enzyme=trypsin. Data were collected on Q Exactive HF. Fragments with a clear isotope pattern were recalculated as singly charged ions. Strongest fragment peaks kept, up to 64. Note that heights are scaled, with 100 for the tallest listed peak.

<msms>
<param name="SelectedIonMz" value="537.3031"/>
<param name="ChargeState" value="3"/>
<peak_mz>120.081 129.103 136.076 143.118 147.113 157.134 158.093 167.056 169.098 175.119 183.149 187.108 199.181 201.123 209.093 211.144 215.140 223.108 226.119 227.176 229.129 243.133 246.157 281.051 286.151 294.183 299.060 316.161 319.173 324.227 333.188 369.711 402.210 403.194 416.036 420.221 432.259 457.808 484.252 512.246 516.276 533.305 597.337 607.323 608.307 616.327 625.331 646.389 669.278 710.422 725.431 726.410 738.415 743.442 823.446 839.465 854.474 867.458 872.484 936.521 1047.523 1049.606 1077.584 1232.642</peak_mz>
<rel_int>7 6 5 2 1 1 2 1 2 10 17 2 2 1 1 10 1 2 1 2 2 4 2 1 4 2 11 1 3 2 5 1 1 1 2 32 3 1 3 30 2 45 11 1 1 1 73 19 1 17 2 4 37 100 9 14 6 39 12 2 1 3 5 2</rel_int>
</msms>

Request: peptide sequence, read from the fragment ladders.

Precursor m/z 537.3031 at 3+ works out to 1608.887 Da neutral mass.

y ions, from the C-terminus, starting at water plus a proton (19.018):
y1 175.119: +156.101 = R
y2 246.157: +71.038 = A
y3 333.188: +87.031 = S
y4 420.221: +87.033 = S
y5 533.305: +113.084 = L/I
y6 646.389: +113.084 = L/I
y7 743.442: +97.053 = P
y8 872.484: +129.042 = E
Beyond the last y ion, up to the whole peptide (MH+): 737.41 = a stretch that the mass alone does not identify

Reading the b ions from the N-terminus, with a proton (1.007) as the start:
b2 286.151: +285.144 = a gap that fits E + R, or V + W (order open)
b4 512.246: +226.095 = a gap that fits E + P (order open)
b5 625.331: +113.085 = L/I
b6 738.415: +113.084 = L/I
b7 867.458: +129.043 = E

Reading, N- to C-terminus: [gap 285.144][gap 226.095]LLEPLLSSAR (unresolved stretches are given as masses). I and L are not distinguished.

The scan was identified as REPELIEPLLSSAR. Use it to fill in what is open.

RE accounts for the 285.144 gap (calc. 285.144).
PE accounts for the 226.095 gap (calc. 226.095).
The peptide's calculated mass is 1608.884 Da.

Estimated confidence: 0.99
Assigned peaks:
158.09  y1-NH3
175.12  y1
183.15  internal PL-CO
199.18  internal LI-CO
201.12  internal LS
211.14  internal PL
215.14  internal EL-CO
227.18  internal LI
229.13  y2-NH3
243.13  internal EL
246.16  y2
286.15  b2
316.16  y3-NH3
324.23  internal PLL
333.19  y3
369.71  b6++
402.21  y4-H2O
403.19  y4-NH3
420.22  y4
484.25  a4
512.25  b4
516.28  y5-NH3
533.31  y5
597.34  a5
607.32  b5-H2O
608.31  b5-NH3
625.33  b5
646.39  y6
710.42  a6
725.43  y7-H2O
726.41  y7-NH3
738.42  b6
743.44  y7
839.47  a7
854.47  y8-H2O
867.46  b7
872.48  y8